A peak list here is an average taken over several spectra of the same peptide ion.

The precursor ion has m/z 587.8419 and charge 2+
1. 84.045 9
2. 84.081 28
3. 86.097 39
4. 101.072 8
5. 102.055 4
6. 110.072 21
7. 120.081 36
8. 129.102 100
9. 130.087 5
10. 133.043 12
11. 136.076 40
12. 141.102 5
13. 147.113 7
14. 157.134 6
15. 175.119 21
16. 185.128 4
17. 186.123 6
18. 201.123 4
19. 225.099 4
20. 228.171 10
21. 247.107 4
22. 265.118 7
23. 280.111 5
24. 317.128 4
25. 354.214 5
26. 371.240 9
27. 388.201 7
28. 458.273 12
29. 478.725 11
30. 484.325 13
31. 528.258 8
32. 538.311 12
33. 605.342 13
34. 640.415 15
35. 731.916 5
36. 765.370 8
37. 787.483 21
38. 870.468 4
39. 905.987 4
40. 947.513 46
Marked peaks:
- 175.119: y1
- 484.325: y4
- 640.415: y6
- 787.483: y7
- 947.513: y8
- 538.311: y9(2+)
- 228.171: b2
- 388.201: b3
- 84.081: imm. K-17
- 86.097: imm. L/I
- 120.081: imm. F
- 133.043: imm. C(cam)
Likeliest peptide: VKC(cam)FGVPLVR
Posterior probability: 98%
Monoisotopic mass: 1173.6692 Da
Backbone bonds with an ion: 6 of 9
Protein: Phosphoenolpyruvate carboxylase (ppc, P00864)
Position in protein: 383-392

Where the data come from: Species of origin: Escherichia coli. Method used for fragmentation: HCD.